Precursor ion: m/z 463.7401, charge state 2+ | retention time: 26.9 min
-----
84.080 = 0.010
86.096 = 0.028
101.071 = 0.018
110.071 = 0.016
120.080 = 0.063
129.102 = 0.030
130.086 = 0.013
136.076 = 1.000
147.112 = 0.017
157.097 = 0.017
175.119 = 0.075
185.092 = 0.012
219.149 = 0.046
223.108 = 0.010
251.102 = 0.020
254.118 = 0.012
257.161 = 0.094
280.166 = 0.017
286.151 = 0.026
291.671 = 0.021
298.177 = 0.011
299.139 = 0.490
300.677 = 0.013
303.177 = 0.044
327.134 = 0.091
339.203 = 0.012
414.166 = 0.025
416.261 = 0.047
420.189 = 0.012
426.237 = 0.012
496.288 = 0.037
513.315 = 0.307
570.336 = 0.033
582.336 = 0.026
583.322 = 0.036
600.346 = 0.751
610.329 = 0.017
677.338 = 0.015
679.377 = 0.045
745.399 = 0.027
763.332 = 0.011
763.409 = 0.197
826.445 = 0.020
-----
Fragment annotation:
- imm(Y), 136.076
- y5, 600.346
- a2, 299.139
- y4, 513.315
- y6, 763.409
- y4++, 257.161
- b2, 327.134
- y1, 175.119
- y3, 416.261
- y2, 303.177
- y4-NH3, 496.288
- y5-NH3, 583.322
- imm(L/I), 86.096
- y6-H2O, 745.399
- y5-H2O, 582.336
- y2-NH3, 286.151
- b3, 414.166
- y5-H2O++, 291.671
- int. YS, 251.102
- imm(Q), 101.071
- int. SPL-H2O, 280.166
- int. SP-CO, 157.097
- y5++, 300.677
- int. PLQ, 339.203
- int. SP, 185.092
- int. SPLQ, 426.237
- int. SPL, 298.177
- int. YS-CO, 223.108
Top candidate: YYSPLQR
Assignment confidence: 99%
Modifications: none | Monoisotopic mass: 925.4658 Da | Precursor mass error: -0.1 ppm | Cleavages seen: 6 of 6 | Measured neutral mass: 925.466 Da

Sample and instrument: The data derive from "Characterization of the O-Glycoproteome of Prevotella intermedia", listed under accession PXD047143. Species sampled: Prevotella intermedia ATCC 25611 = DSM 20706. Conditions of this sample: strain: ATCC 25611. Protease for the digest: trypsin. The mass spectrometer used for acquisition was Orbitrap Fusion Lumos.